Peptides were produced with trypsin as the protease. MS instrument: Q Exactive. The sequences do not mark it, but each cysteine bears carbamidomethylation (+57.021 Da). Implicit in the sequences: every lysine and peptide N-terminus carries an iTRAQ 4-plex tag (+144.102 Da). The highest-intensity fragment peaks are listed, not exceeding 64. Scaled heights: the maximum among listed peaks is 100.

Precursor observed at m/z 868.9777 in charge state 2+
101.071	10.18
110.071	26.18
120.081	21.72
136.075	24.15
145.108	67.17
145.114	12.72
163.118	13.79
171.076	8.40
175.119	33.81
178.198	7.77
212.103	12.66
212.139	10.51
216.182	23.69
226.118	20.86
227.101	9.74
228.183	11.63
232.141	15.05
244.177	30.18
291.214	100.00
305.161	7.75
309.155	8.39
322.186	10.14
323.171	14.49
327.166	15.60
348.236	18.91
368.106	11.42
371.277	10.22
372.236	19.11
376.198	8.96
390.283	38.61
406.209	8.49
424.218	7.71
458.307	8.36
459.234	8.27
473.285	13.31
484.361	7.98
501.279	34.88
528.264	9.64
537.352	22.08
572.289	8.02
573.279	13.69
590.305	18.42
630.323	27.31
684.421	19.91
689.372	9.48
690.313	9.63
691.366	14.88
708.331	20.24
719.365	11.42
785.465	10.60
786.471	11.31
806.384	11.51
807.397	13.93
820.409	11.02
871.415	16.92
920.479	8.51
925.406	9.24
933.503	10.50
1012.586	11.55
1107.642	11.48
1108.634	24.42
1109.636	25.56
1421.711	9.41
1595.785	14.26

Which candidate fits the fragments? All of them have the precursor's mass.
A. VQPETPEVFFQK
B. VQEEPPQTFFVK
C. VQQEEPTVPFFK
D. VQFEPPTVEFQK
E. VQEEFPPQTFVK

Candidate B. Ion types: b and y; matched: 3 for A, 10 for B, 4 for C, 3 for D and 8 for E.

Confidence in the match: confident
Peak identities: 291.21 -> y1, 390.28 -> y2, 537.35 -> y3, 684.42 -> y4, 785.47 -> y5, 1107.64 -> y8, 244.18 -> b1, 372.24 -> b2, 501.28 -> b3, 630.32 -> b4, 807.40 -> b6-NH3, 216.18 -> a1, 473.29 -> a3, 309.16 -> int. PQT-H2O, 323.17 -> int. PPQ, 327.17 -> int. PQT, 424.22 -> int. PPQT, 101.07 -> imm. Q, 120.08 -> imm. F, 145.11 -> whole tag